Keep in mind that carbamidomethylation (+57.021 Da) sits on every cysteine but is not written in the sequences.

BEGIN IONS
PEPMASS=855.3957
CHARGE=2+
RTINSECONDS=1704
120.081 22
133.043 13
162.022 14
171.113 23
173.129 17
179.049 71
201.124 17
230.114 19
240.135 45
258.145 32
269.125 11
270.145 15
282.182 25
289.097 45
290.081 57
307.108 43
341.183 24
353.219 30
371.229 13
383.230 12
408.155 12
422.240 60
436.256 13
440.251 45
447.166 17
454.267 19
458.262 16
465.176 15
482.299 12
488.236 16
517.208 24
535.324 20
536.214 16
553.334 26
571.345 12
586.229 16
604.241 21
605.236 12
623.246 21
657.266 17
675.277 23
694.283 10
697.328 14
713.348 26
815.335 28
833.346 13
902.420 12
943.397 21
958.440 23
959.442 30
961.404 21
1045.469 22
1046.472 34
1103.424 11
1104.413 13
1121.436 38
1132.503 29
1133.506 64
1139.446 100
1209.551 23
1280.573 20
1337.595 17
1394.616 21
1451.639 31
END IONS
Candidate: VASISLPTSCASAGTQC (prob. 99%)
Elemental formula: C68H116N20O27S2
Calculated monoisotopic mass: 1708.7760 Da
Explained intensity: 51%
Cleavages seen: 12 of 16
Source protein: Serine protease 1 (PRSS1, P00760)
Position in protein: 123-139
Protein's organism: Bos taurus
Measured neutral mass: 1708.777 Da
Peptide ends: one end was not made by the enzyme
Peak annotations:
y11: 1139.446
y1: 179.049
y2-NH3: 290.081
y2-H2O: 289.097
b5-H2O: 440.251
b3-H2O: 240.135
y2: 307.108
y11-H2O: 1121.436
b3: 258.145
b4-H2O: 353.219
b6-H2O: 553.334
int. PTSCA: 517.208
b2: 171.113
int. PTSCAS: 604.241
y6: 623.246
int. TQ: 230.114
y4-H2O: 447.166
int. SI-CO: 173.129
int. SI: 201.124
y5: 536.214
b5: 458.262
y4: 465.176
immonium C(cam): 133.043
b4: 371.229
y6-H2O: 605.236
y3: 408.155
b6: 571.345
y7: 694.283

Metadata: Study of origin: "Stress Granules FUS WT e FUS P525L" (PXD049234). Source organism: Homo sapiens. Sample conditions: material: stress granule immunoprecipitate; genotype: FUS wild type; treatment: anti-GFP pull-down (GFP-G3BP1); stress: sodium arsenite 0.5 mM. The protease used was trypsin. The measurements used Orbitrap Exploris 480 as the mass spectrometer and HCD for fragmentation.